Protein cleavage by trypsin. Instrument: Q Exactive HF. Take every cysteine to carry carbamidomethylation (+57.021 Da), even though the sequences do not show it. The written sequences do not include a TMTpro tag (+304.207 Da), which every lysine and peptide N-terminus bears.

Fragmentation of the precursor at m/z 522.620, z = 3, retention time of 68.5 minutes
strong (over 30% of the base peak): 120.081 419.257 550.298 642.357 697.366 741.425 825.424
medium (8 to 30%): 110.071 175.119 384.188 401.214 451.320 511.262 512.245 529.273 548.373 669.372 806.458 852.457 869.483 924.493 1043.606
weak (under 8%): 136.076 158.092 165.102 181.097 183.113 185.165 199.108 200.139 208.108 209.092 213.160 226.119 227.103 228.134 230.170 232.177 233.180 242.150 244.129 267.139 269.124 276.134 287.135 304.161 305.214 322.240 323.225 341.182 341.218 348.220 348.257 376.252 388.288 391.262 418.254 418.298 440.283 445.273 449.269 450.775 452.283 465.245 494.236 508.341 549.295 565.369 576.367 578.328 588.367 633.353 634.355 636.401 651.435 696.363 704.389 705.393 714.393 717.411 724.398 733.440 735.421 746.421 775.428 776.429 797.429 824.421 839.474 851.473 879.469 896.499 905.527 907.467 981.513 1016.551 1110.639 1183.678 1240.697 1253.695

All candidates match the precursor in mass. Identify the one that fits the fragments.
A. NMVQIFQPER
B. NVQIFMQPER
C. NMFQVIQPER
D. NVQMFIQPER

Which one? C, NMFQVIQPER. Matched b and y ions: 7 for A, 5 for B, 13 for C and 7 for D.

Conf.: confident, 99%
Annotated peaks:
m/z 120.081: imm(F)
m/z 158.092: y1-NH3
m/z 175.119: y1
m/z 185.165: internal VI-CO
m/z 199.108: internal PE-CO
m/z 200.139: internal QV-CO
m/z 209.092: internal PE-H2O
m/z 213.160: internal VI
m/z 226.119: internal QP
m/z 227.103: internal PE
m/z 228.134: internal QV
m/z 242.150: internal IQ
m/z 276.134: internal FQ
m/z 287.135: y2-NH3
m/z 304.161: y2
m/z 305.214: cleaved tag
m/z 341.218: internal QVI
m/z 384.188: y3-NH3
m/z 391.262: a1
m/z 401.214: y3
m/z 419.257: b1
m/z 511.262: y4-H2O
m/z 512.245: y4-NH3
m/z 529.273: y4
m/z 550.298: b2
m/z 642.357: y5
m/z 669.372: a3
m/z 697.366: b3
m/z 724.398: y6-NH3
m/z 741.425: y6
m/z 797.429: a4
m/z 825.424: b4
m/z 851.473: y7-H2O
m/z 852.457: y7-NH3
m/z 869.483: y7
m/z 896.499: a5
m/z 907.467: b5-NH3
m/z 924.493: b5
m/z 1016.551: y8